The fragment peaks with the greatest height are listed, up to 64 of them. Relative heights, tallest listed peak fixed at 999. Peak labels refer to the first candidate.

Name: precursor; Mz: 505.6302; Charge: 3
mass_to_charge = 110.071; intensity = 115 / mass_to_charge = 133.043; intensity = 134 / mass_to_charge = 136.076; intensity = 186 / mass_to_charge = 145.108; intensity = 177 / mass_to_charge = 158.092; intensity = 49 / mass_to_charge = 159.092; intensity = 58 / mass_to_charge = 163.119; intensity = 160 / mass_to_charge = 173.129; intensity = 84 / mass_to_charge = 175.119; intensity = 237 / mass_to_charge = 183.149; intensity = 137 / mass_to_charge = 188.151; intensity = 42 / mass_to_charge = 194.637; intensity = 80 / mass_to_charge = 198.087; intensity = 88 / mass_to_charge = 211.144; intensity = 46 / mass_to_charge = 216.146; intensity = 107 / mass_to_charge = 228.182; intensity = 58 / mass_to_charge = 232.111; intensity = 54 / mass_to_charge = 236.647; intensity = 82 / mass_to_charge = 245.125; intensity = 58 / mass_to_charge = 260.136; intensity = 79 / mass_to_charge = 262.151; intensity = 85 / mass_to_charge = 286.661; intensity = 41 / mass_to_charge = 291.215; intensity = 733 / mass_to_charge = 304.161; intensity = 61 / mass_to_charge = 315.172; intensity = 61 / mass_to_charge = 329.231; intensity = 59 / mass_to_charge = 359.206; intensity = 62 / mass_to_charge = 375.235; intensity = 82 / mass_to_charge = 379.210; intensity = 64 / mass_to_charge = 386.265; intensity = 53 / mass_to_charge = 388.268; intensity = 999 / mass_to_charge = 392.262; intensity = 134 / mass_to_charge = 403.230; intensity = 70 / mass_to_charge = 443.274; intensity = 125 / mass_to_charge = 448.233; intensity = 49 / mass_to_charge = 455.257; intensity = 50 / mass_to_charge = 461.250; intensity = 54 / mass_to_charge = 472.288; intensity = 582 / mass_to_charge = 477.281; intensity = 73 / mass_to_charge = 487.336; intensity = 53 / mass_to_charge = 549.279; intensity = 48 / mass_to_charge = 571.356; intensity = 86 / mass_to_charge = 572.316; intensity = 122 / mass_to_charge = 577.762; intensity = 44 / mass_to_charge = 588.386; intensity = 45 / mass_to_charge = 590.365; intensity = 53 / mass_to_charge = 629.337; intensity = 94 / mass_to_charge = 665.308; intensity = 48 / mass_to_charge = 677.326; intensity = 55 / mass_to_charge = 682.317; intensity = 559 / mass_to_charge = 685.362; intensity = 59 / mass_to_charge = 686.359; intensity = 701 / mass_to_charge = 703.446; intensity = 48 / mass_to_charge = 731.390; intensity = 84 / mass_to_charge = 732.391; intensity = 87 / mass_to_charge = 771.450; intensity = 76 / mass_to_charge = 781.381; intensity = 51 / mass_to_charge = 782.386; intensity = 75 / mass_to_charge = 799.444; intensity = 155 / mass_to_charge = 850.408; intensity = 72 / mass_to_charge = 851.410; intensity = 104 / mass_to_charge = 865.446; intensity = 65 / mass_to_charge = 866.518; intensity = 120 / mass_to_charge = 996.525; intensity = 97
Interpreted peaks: 291.215 = y1 | 388.268 = y2 | 194.637 = y2^2 | 588.386 = y4 | 472.288 = y8^2 | 216.146 = b1 | 329.231 = b2 | 443.274 = b3 | 572.316 = b4 | 629.337 = b5 | 686.359 = b6 | 799.444 = b7 | 571.356 = y4-NH3 | 996.525 = b9-H2O | 188.151 = a1 | 771.450 = a7 | 183.149 = int IP-CO | 211.144 = int IP | 145.108 = whole tag
Ranked matches:
1. [iTRAQ4plex]-ALNEGGLQSIPK[iTRAQ4plex], 0.99
PTMs: an iTRAQ 4-plex tag on the N-terminus and an iTRAQ 4-plex tag on K12; Theoretical neutral mass: 1513.8708 Da; Matched intensity: 53%; Bond coverage: 10 of 11; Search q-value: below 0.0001; Species: Mus musculus; Measured neutral mass: 1513.869 Da

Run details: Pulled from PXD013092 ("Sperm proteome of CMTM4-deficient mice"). Source species: Mus musculus. Recorded for this sample: material: sperm; itraq mix: Cmtm4 knockout and wild type. The protease here was trypsin. The experiment used Q Exactive as its mass spectrometer.